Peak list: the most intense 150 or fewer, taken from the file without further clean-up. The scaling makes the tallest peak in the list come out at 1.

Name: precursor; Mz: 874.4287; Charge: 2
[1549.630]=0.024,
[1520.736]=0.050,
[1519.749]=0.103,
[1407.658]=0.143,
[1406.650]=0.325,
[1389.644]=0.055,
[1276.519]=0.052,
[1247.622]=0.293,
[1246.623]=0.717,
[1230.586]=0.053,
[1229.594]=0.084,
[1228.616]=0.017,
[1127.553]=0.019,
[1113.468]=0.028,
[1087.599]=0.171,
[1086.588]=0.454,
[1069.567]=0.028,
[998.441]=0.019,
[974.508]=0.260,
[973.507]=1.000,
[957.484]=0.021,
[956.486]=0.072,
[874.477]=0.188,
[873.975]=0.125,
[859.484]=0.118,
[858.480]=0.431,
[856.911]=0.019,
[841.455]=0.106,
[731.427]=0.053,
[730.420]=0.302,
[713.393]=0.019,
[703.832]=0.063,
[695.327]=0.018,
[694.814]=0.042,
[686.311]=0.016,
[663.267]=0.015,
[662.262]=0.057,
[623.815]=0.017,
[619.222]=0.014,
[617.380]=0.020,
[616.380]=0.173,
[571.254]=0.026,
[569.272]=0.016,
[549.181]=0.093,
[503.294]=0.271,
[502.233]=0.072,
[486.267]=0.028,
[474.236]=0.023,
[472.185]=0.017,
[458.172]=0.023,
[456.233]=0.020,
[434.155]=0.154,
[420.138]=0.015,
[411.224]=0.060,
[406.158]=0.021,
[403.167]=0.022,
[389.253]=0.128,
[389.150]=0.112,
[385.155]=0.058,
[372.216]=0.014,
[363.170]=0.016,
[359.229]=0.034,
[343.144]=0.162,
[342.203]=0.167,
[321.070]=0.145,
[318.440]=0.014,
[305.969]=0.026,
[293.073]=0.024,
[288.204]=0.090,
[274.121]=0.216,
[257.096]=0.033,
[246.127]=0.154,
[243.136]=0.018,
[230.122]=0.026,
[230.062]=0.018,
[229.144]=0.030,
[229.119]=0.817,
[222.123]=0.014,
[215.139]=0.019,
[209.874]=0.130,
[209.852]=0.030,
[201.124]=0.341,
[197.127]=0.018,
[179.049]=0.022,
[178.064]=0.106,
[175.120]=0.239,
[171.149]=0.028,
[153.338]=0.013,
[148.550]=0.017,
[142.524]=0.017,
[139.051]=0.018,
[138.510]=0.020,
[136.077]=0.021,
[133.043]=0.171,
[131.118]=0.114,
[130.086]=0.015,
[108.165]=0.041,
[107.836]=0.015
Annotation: 133.043 immonium C(cam), 175.120 y1, 197.127 int. TL-H2O, 201.124 a2, 215.139 int. TL, 229.119 b2, 230.122 b2 M+1, 243.136 int. EL, 246.127 int. LC[Carbamidomethyl]-CO, 274.121 int. LC[Carbamidomethyl], 288.204 y2, 293.073 int. C[Carbamidomethyl]C[Carbamidomethyl]-CO, 321.070 int. C[Carbamidomethyl]C[Carbamidomethyl], 342.203 b3, 385.155 int. ELC[Carbamidomethyl]-H2O, 389.150 int. C[Carbamidomethyl]ID, 389.253 y3, 403.167 int. ELC[Carbamidomethyl], 434.155 int. LC[Carbamidomethyl]C[Carbamidomethyl], 474.236 a4, 486.267 y4-NH3, 502.233 b4, 503.294 y4, 549.181 int. C[Carbamidomethyl]C[Carbamidomethyl]ID, 616.380 y5, 617.380 y5 M+1, 623.815 y10²⁺, 662.262 b5, 663.267 b5 M+1, 703.832 y11²⁺, 713.393 y6-NH3, 730.420 y6, 731.427 y6 M+1, 841.455 y7-NH3, 858.480 y7, 859.484 y7 M+1, 956.486 y8-NH3, 957.484 y8-NH3 M+1, 973.507 y8, 974.508 y8 M+1, 1069.567 y9-NH3, 1086.588 y9, 1087.599 y9 M+1, 1228.616 y10-H2O, 1229.594 y10-NH3, 1246.623 y10, 1247.622 y10 M+1, 1406.650 y11, 1407.658 y11 M+1, 1519.749 y12
Best match: VELC[Carbamidomethyl]C[Carbamidomethyl]IDQNLNTLR (99%)
Theoretical neutral mass: 1746.8393 Da | Matched intensity: 82% | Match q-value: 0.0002 | Order not shown by the fragments: V1-E2
Looks chimeric with: VVSWYDNEWGYSSR, 2+, precursor 874.39. Ions: 569.272 y5, 1113.468 y9, 1276.519 y10, 1549.630 y12

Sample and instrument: In terms of species, the sample is from Clostridioides difficile 630. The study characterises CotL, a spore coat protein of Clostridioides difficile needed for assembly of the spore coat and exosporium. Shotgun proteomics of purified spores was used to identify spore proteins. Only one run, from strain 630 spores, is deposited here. Conditions of this sample: strain: 630; material: spores; extract: total spore proteins, urea 8 M. For digestion, trypsin was used. The fragmentation method was HCD, and the measurements were made on Q Exactive HF.